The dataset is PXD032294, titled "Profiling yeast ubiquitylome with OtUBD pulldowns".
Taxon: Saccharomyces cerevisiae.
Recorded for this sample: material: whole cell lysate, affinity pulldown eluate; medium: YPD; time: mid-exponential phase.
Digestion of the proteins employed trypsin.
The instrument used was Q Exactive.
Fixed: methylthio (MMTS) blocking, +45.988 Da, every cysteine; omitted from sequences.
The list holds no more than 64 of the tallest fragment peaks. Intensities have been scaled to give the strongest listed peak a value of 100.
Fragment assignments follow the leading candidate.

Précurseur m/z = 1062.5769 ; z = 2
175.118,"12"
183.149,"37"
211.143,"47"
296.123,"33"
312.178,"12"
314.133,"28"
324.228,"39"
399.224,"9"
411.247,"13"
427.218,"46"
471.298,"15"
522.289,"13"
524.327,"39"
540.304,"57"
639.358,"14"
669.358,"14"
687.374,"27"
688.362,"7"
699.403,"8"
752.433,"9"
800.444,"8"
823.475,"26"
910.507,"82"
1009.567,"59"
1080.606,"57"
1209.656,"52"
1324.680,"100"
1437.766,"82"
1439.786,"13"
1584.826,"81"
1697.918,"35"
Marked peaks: 175.118 = y1 +R, 312.178 = y2 +H, 411.247 = y3 +V, 524.327 = y4 +I, 639.358 = y5 +D, 752.433 = y6 +L, 823.475 = y7 +A, 910.507 = y8 +S, 1009.567 = y9 +V, 1080.606 = y10 +A, 1209.656 = y11 +E, 1324.680 = y12 +D, 1437.766 = y13 +L, 1584.826 = y14 +F, 1697.918 = y15 +L, 314.133 = b3 +DTP, 427.218 = b4 +I, 540.304 = b5 +L, 687.374 = b6 +F, 800.444 = b7 +L, 296.123 = b3-18, 522.289 = b5-18, 669.358 = b6-18, 399.224 = a4, 183.149 = PI-28 internal, 211.143 = PI internal, 324.228 = PIL internal, 471.298 = PILF internal, 699.403 = PILFLD internal
Proposed peptides:
- DTPILFLDEAVSALDIVHR - very likely, 90%
Modifications: none
Precursor error: +6.1 ppm
Organism: Saccharomyces cerevisiae
Neutral mass: 2123.139 Da